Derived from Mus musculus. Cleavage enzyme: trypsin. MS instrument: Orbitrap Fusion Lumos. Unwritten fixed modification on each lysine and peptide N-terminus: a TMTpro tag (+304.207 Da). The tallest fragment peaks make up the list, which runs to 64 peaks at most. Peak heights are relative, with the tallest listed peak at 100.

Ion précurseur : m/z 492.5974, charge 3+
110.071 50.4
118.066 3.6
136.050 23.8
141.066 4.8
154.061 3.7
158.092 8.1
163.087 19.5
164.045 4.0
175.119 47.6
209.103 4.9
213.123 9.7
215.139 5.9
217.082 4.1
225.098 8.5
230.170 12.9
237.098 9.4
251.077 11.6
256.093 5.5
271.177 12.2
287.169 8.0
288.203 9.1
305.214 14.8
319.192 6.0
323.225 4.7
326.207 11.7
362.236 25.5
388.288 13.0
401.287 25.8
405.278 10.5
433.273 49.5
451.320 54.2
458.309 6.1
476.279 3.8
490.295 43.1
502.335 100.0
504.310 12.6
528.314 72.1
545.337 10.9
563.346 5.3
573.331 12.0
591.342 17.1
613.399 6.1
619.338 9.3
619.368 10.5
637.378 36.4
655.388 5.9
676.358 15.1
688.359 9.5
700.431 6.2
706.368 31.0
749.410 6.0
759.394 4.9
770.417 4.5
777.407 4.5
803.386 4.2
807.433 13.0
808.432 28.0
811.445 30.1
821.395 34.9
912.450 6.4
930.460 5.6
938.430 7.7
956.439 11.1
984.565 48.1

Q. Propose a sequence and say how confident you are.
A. GAGTDDH[Oxidation]TLIR
Assignment confidence: 0.90

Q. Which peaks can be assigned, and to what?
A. H immonium 110.071, y1-NH3 158.092, y1 175.119, int TL 215.139, int TD 217.082, y2-NH3 271.177, y2 288.203, intact tag 305.214, y5-H2O 2+ 319.192, b1 362.236, y3 401.287, a2 405.278, b2 433.273, b3 490.295, y4 502.335, a4 563.346, b4-H2O 573.331, b4 591.342, y5-H2O 637.378, y5 655.388, b5-H2O 688.359, b5 706.368, y6 770.417, b6-H2O 803.386, b6 821.395, b7-H2O 956.439